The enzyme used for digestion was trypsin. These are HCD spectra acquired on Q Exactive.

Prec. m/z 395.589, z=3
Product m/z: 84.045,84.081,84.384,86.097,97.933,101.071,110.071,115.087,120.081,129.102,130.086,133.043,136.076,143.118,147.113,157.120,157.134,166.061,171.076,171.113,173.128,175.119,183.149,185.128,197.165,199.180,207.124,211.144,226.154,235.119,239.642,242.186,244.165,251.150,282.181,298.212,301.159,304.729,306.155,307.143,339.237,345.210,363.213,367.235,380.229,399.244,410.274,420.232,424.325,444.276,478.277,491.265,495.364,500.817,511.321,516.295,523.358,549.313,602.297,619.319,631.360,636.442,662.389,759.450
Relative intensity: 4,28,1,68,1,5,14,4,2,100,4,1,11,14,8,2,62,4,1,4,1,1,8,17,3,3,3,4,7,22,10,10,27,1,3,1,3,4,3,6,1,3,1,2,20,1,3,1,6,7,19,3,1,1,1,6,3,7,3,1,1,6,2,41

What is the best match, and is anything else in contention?
ALLKPLAPHPK
Est. probability: 99%
Alternatives: -

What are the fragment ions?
[(84.081, "K-NH3 immonium"), (86.097, "L/I immonium"), (110.071, "H immonium"), (129.102, "y1-H2O"), (130.086, "y1-NH3"), (147.113, "y1"), (157.134, "a2"), (183.149, "PL-CO internal"), (185.128, "b2"), (207.124, "PH-CO internal"), (211.144, "PL internal"), (226.154, "y2-H2O"), (235.119, "PH internal"), (239.642, "y4^2+"), (242.186, "LK internal"), (244.165, "y2"), (282.181, "PLA internal"), (298.212, "b3"), (306.155, "APH internal"), (339.237, "LKP internal"), (363.213, "y3-H2O"), (380.229, "y7^2+"), (410.274, "KPLA internal"), (444.276, "y8^2+"), (478.277, "y4"), (495.364, "a5"), (500.817, "y9^2+"), (516.295, "PLAPH internal"), (523.358, "b5"), (549.313, "y5"), (636.442, "b6"), (759.450, "y7")]

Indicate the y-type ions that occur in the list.
y1, y2, y4, y5, y7, y8 and y9.

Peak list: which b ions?
b2, b3, b5 and b6.

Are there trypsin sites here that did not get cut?
No missed cleavages.

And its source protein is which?
Alanine--glyoxylate aminotransferase (NEMVEDRAFT_v1g112567, A7SBV0), residues 12 to 22.